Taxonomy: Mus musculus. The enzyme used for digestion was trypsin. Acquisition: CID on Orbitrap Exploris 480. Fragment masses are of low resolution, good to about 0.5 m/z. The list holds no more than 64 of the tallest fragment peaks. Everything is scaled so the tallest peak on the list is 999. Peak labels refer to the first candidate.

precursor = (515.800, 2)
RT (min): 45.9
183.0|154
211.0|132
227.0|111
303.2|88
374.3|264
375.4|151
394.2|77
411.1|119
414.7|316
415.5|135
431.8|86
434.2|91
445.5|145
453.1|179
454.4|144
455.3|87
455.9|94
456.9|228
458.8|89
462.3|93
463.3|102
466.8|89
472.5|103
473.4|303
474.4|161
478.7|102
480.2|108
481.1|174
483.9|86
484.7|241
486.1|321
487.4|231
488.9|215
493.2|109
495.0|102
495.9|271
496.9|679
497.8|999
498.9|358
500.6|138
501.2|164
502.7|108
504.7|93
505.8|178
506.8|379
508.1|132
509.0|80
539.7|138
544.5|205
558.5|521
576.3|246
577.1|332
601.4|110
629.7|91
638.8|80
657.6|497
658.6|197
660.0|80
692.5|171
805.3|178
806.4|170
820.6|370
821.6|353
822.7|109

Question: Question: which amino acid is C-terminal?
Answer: It is arginine (R).

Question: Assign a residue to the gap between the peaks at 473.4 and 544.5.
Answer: With a residue mass of 71.0, alanine (A) matches the gap of 71.1.

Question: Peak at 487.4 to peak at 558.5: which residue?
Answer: The distance between the peaks is 71.1, which fits the residue mass of alanine (A), 71.0.

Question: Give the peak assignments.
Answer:
473.4 y(4)
544.5 y(5) +A
657.6 y(6) +L
487.4 b(4)
558.5 b(5) +A
303.2 b(2) or y(2)
374.3 b(3) or y(3)
506.8 parent-H2O++
658.6 y(6) 13C

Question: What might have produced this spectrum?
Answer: [Acetyl]-M[Oxidation]LALAVAQR, probable

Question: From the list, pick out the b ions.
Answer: b4 and b5.